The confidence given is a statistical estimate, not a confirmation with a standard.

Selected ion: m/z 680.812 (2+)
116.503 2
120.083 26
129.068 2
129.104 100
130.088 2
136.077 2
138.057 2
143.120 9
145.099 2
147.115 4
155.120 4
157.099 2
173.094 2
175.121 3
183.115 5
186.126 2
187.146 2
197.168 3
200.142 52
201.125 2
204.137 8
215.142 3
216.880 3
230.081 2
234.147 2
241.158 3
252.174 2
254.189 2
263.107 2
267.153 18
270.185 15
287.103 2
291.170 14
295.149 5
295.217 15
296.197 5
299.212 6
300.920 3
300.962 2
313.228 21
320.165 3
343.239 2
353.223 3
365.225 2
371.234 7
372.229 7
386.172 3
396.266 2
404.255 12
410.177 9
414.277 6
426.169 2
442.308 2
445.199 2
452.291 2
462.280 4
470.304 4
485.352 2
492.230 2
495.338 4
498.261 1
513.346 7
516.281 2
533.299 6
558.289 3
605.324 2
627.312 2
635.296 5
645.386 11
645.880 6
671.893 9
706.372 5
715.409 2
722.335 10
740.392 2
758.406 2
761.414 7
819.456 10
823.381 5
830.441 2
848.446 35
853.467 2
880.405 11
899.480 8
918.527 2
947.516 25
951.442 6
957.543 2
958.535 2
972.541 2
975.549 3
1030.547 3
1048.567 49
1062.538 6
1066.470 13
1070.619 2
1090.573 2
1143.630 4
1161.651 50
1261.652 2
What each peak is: [(175.121, "y1 +R"), (635.296, "y7"), (722.335, "y8 +S"), (823.381, "y9 +T"), (880.405, "y10 +G"), (951.442, "y11 +A"), (1066.470, "y12 +D"), (295.149, "b2 +FF"), (410.177, "b3 +D"), (267.153, "a2"), (120.083, "F immonium")]
Best match: FFDAGTSGGMSGAR
Probability correct: 90%
Mods: none | Share of listed intensity explained: 14% | Protein: Decarboxylating 6-phosphogluconate dehydrogenase (gnd, A0AB35G114) | Location: 117-130 | Taxon: Leuconostoc gelidum | Neutral mass: 1359.609 Da | Order taken from the database: G8-A13
Looks chimeric with: AKLTVSDLELSGK [z=2] - y1 147.115, b2 200.142, y2 204.137, y3 291.170, b3 313.228, y4 404.255, b4 414.277, b5 513.346, y5 533.299, b7 715.409, y7 761.414, y8 848.446, y9 947.516, b9 957.543, y10 1048.567, b10 1070.619, y11 1161.651

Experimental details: Experimental condition: material: bacterial cells; medium: meat simulation medium; time: exponential growth phase. The digesting enzyme was trypsin. Measured on Q Exactive HF-X (HCD).